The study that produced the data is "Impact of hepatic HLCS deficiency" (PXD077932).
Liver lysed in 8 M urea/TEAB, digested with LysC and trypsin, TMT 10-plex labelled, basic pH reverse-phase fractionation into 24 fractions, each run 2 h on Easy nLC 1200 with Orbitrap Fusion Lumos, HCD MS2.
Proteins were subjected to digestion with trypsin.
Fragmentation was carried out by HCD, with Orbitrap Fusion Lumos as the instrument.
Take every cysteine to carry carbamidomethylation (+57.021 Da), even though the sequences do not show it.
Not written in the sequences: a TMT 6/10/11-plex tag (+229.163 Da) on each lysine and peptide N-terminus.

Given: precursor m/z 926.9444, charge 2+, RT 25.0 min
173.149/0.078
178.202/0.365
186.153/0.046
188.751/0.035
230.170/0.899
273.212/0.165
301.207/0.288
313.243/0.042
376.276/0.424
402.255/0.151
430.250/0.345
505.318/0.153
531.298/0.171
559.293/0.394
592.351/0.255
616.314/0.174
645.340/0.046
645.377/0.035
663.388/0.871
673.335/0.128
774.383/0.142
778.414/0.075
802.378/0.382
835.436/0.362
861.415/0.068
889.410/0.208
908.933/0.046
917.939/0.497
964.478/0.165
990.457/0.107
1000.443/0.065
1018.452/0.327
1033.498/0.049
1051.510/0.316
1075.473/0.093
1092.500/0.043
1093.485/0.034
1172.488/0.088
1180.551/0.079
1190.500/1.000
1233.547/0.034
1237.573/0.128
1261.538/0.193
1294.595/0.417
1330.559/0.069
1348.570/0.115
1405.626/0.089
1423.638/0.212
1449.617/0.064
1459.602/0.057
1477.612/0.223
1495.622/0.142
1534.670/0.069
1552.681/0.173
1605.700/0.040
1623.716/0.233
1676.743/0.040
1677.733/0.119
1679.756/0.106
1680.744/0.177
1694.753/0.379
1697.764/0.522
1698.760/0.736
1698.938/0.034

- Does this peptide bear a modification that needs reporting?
  The answer is no.

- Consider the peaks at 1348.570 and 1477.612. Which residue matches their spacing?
  Between the peaks lies a gap of 129.042, matching glutamate (E), for which the residue mass is 129.043.

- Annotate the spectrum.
  376.276  y1 +K
505.318  y2 +E
592.351  y3 +S
663.388  y4 +A
778.414  y5 +D
835.436  y6 +G
964.478  y7 +E
1051.510  y8 +S
1180.551  y9 +E
1237.573  y10 +G
1294.595  y11 +G
1423.638  y12 +E
1552.681  y13 +E
301.207  b1 +A
430.250  b2 +E
559.293  b3 +E
616.314  b4 +G
673.335  b5 +G
802.378  b6 +E
889.410  b7 +S
1018.452  b8 +E
1075.473  b9 +G
1190.500  b10 +D
1261.538  b11 +A
1348.570  b12 +S
1477.612  b13 +E
645.377  y4-18
1033.498  y8-18
1405.626  y12-18
1534.670  y13-18
1000.443  b8-18
1172.488  b10-18
1330.559  b12-18
1459.602  b13-18
273.212  a1
402.255  a2
531.298  a3
645.340  a5
774.383  a6
861.415  a7
990.457  a8
1233.547  a11
1449.617  a13
917.939  prec-18^2
230.170  intact tag

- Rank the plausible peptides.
  AEEGGESEGDASEK
Match probability: 99%
Other candidates: n/a